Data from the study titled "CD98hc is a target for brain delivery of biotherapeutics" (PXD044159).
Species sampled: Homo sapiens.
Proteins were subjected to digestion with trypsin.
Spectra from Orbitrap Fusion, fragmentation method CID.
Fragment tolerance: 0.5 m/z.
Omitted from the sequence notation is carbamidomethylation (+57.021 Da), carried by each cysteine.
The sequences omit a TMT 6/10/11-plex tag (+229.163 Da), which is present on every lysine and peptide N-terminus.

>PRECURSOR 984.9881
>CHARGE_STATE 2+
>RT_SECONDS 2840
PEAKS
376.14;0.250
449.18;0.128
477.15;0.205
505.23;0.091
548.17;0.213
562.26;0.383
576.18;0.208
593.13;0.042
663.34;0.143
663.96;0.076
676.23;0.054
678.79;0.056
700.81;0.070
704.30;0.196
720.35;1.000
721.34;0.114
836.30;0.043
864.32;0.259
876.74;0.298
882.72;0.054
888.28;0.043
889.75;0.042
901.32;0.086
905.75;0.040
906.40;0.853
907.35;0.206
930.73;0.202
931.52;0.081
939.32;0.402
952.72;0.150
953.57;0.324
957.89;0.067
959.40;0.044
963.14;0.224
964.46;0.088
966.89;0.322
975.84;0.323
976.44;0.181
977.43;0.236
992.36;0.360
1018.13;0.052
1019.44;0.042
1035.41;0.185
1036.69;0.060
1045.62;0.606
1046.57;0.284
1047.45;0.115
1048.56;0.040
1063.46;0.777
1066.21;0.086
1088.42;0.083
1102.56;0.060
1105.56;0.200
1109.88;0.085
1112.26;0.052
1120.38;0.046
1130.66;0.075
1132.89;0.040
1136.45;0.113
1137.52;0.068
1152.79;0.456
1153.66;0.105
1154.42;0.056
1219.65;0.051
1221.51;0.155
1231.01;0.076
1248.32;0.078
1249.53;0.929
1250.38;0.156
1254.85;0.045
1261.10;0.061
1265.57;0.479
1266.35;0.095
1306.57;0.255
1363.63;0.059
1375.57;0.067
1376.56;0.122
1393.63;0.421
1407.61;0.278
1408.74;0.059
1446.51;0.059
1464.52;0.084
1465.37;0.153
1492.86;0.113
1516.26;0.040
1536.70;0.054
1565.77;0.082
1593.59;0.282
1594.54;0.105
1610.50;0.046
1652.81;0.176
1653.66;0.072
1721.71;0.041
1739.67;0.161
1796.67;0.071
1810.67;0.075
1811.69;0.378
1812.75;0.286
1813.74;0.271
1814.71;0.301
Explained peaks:
  376.14 y_1
  505.23 y_2
  562.26 y_3
  663.34 y_4
  720.35 y_5
  906.40 y_6
  977.43 y_7
  1105.56 y_8
  1265.57 y_9
  1393.63 y_10
  1652.81 y_12
  477.15 b_2
  576.18 b_3
  704.30 b_4
  864.32 b_5
  992.36 b_6
  1063.46 b_7
  1249.53 b_8
  1306.57 b_9
  1407.61 b_10
  1464.52 b_11
  1593.59 b_12
  959.40 y_7-H2O
  1088.42 y_8-NH3
  1375.57 y_10-H2O
  1376.56 y_10-NH3
  1446.51 b_11-H2O
  449.18 a_2
  548.17 a_3
  676.23 a_4
  836.30 a_5
  1035.41 a_7
  1221.51 a_8
  975.84 p-H2O^2
  721.34 y_5 isotope
  907.35 y_6 isotope
  1250.38 b_8 isotope
  1408.74 b_10 isotope
  1594.54 b_12 isotope
  1653.66 y_12 isotope
Best hit: SCVQCQAWGTGEK (prob. 0.99)
Modified residues: only the fixed ones | Share of listed intensity explained: 57% | Taxon: Homo sapiens | Precursor neutral mass: 1967.962 Da | Residues the ladder does not order: none